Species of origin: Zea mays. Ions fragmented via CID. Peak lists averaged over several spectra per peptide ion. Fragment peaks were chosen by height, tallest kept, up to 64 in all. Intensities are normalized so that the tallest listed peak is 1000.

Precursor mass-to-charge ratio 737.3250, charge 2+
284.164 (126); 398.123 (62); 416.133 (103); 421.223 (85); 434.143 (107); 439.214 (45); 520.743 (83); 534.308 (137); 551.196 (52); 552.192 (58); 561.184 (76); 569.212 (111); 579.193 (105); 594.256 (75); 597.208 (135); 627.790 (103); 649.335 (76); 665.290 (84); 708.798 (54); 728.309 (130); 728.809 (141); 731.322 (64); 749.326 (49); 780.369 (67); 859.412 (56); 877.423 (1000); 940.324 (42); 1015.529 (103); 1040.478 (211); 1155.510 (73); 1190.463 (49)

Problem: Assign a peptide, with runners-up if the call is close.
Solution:
- GSSSDYPMDIHHK (confidence 0.99)

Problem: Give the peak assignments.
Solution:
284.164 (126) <y2>; 398.123 (62) <?>; 416.133 (103) <b5-H2O>; 421.223 (85) <y3>; 434.143 (107) <b5>; 439.214 (45) <y7 2+>; 520.743 (83) <y8 2+>; 534.308 (137) <y4>; 551.196 (52) <?>; 552.192 (58) <?>; 561.184 (76) <?>; 569.212 (111) <a6>; 579.193 (105) <b6-H2O>; 594.256 (75) <int. PMDIH>; 597.208 (135) <b6>; 627.790 (103) <?>; 649.335 (76) <y5>; 665.290 (84) <y11 2+>; 708.798 (54) <y12 2+>; 728.309 (130) <prec-H2O 2+>; 728.809 (141) <prec-NH3 2+>; 731.322 (64) <int. PMDIHH>; 749.326 (49) <?>; 780.369 (67) <y6>; 859.412 (56) <y7-H2O>; 877.423 (1000) <y7>; 940.324 (42) <b9>; 1015.529 (103) <?>; 1040.478 (211) <y8>; 1155.510 (73) <y9>; 1190.463 (49) <b11>

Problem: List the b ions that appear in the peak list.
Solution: b5, b6, b9 and b11.

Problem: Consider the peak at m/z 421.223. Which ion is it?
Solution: That peak, m/z 421.223, is y3: the last 3 residues (HHK), charge 1+.